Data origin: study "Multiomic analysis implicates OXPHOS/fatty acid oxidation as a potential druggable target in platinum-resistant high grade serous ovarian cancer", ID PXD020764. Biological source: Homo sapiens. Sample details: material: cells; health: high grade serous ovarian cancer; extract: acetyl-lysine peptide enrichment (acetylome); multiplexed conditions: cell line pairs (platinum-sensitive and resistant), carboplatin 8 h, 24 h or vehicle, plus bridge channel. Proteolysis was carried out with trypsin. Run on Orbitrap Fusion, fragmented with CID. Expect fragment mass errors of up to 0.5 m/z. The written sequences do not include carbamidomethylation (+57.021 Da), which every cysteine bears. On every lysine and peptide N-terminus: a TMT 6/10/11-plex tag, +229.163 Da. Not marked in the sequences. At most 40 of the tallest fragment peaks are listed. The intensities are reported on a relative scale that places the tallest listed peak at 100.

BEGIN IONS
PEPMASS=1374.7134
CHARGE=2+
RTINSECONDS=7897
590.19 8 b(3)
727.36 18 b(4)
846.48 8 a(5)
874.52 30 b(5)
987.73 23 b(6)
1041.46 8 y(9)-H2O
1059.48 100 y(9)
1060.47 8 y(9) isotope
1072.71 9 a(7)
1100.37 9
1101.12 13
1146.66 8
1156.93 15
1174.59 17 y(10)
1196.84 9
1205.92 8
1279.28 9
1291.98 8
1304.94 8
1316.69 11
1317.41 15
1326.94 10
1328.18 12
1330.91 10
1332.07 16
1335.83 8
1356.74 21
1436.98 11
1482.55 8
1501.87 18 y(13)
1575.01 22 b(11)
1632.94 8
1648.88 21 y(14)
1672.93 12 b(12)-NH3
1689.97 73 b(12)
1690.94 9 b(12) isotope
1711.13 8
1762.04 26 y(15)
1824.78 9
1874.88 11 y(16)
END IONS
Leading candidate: VNFHFILFNNVDGHLYELDGR
ID confidence: good
Mods: only the fixed ones | Molecular formula: C125[13C]4H187N32[15N]O34 | Calculated monoisotopic mass: 2747.4023 Da | Matched intensity: 64% | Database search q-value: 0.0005 | Taxon: Homo sapiens | Stretches of unproven order: V1-F3, N9-V11, G13-R21